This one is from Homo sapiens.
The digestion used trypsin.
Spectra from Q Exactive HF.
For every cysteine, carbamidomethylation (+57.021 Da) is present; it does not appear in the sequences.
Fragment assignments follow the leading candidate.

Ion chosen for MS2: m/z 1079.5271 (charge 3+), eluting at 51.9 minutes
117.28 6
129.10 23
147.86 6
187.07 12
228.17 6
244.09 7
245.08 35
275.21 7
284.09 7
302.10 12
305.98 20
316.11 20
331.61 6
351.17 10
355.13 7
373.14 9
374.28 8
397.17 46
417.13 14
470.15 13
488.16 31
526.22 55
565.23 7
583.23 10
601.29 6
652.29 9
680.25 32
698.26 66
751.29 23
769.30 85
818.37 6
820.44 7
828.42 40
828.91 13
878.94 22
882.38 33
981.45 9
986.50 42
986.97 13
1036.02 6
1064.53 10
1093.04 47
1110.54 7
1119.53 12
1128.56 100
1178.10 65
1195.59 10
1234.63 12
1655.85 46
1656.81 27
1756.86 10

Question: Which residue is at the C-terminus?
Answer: Lysine, i.e. K.

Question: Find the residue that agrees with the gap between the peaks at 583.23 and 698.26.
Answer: The residue matching the gap of 115.03 is aspartate (D), residue mass 115.03.

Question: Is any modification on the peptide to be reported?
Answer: Yes, as follows: cyclisation to pyroglutamate on the N-terminus.

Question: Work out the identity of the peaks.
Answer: 275.21 -> y2 +KK; 374.28 -> y3 +V; 820.44 -> y7; 1195.59 -> y10 +SCK; 1655.85 -> y14; 828.42 -> y14 2+; 1756.86 -> y15 +T; 878.94 -> y15 2+; 986.50 -> y17 2+ +SQ; 1036.02 -> y18 2+ +V; 1064.53 -> y19 2+ +G; 1093.04 -> y20 2+ +G; 1128.56 -> y21 2+ +A; 1178.10 -> y22 2+ +V; 1234.63 -> y23 2+ +L; 397.17 -> b4; 526.22 -> b5 +E; 583.23 -> b6 +G; 698.26 -> b7 +D; 769.30 -> b8 +A; 882.38 -> b9 +L; 981.45 -> b10 +V; 129.10 -> y1-H2O; 565.23 -> b6-H2O; 680.25 -> b7-H2O; 751.29 -> b8-H2O; 187.07 -> internal-AD; 228.17 -> internal-VK; 244.09 -> internal-GDA; 245.08 -> internal-DE; 284.09 -> internal-DEG-H2O; 302.10 -> internal-DEG; 316.11 -> internal-ADE; 373.14 -> internal-ADEG; 417.13 -> internal-DEGD

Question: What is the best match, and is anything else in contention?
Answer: [-17.0265]-QVADEGDALVAGGVSQTPSYLSCKSETEVKK (confidence 0.99)

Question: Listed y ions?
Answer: y2, y3, y7, y10, y14, y15, y17, y18, y19, y20, y21, y22 and y23.